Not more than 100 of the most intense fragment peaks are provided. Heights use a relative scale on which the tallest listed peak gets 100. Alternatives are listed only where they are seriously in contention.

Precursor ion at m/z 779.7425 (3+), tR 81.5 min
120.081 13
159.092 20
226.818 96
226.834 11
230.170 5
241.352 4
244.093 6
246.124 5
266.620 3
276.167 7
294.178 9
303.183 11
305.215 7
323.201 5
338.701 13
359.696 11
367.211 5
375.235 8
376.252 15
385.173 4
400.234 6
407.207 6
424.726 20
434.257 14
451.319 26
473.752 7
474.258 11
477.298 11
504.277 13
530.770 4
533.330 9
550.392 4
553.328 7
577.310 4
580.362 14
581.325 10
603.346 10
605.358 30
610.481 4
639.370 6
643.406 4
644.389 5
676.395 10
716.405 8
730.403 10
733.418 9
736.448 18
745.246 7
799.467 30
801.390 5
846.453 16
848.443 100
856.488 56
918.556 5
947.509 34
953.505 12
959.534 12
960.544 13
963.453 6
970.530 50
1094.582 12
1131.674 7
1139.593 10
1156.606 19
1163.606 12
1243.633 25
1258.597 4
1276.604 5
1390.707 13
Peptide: (tmtpro)-ATQAGDVFSWNGPVVEVTR
Probability: 0.99
Elemental formula: C98[13C]7H162N26[15N]2O32
Mass error: -1.2 ppm
Explained intensity: 54%
Backbone bonds with an ion: 16 of 18
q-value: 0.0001
Protein's organism: Bdellovibrio bacteriovorus
Order not shown by the fragments: P13-V14, T18-R19
Interpreted peaks: {"b6": 848.44, "y8": 856.49, "y9": 970.53, "b7": 947.51, "y7": 799.47, "b3": 605.36, "y11": 1243.63, "immonium W": 159.09, "y10": 1156.61, "b1": 376.25, "y12": 1390.71, "immonium F": 120.08, "y4": 504.28, "y9-NH3": 953.51, "b9-H2O": 1163.61, "b8": 1094.58, "b2": 477.30, "b4": 676.40, "y5": 603.35, "y10-NH3": 1139.59, "b5": 733.42, "y3": 375.24, "intact tag": 305.22, "y2": 276.17, "internal-AGD": 244.09, "y7++": 400.23}

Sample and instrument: The sample is from Bdellovibrio bacteriovorus HD100. Experimental condition: strain: HD100 and K-12 MG1655; material: cell pellet; genotype: wild type; medium: Ca/HEPES buffer. Protease used: trypsin. Data were collected on Orbitrap Fusion Lumos.